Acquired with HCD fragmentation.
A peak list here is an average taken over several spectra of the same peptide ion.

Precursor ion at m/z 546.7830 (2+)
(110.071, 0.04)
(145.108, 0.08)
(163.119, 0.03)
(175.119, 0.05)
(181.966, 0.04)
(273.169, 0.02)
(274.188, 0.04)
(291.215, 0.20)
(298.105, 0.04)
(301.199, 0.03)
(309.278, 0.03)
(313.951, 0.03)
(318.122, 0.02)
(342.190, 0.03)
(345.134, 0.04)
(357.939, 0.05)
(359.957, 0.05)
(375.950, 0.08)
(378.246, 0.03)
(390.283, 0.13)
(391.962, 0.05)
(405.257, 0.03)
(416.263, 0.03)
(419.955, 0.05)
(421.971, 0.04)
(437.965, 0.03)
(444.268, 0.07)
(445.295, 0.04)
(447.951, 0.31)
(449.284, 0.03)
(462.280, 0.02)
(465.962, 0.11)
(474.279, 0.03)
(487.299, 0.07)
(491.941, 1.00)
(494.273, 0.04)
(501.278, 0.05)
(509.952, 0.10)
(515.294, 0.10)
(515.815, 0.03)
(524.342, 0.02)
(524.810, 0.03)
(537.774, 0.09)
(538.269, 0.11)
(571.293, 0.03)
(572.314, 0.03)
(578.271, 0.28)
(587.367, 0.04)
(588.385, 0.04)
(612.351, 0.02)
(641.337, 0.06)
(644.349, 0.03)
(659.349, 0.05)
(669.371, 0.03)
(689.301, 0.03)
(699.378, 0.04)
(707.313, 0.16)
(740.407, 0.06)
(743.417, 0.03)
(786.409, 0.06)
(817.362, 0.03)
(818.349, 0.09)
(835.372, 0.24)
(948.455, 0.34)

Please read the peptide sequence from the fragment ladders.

The precursor ion (m/z 546.7830, charge 2+) has a neutral mass of 1091.551 Da.

y fragments, read from the C-terminus, starting with one water and one proton (19.018):
y1 175.119: +156.101 = R
y 578.271: +403.152 = a gap of unknown composition
y 707.313: +129.042 = E
y 835.372: +128.059 = Q
Last y ion to MH+: 257.19 = L/I with the terminal +144.10

The b-ion series, read from the N-terminus, with a start of 1.007 (one proton):
b 515.294: +514.287 = a gap of unknown composition
b 572.314: +57.020 = G
b 659.349: +87.035 = S
From the last b ion up to MH+ less water: 415.20 = a gap of unknown composition

Given the precursor mass, the b ion at 659.349 and the y ion at 175.119 break bonds that are 259.10 apart: a gap (could be C + R, or M + Q, in either order)

That gives (itraq4)-LQEGS[259.10]R; these steps do not settle the rest. Read L as L or I.

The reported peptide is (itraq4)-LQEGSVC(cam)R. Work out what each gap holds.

259.10 = VC(cam) (calculated 259.099)
Whole peptide: calculated 1091.552 Da, measured 1091.551.

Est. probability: 0.99
Peak labels:
* 578.271 = y5
* 835.372 = y7
* 707.313 = y6
* 538.269 = p-17^2
* 515.294 = b3
* 537.774 = p-18^2
* 818.349 = y7-17
* 145.108 = whole tag
* 487.299 = a3
* 641.337 = b5-18
* 740.407 = b6-18
* 659.349 = b5
* 175.119 = y1
* 817.362 = y7-18
* 689.301 = y6-18
* 572.314 = b4
* 318.122 = y2-17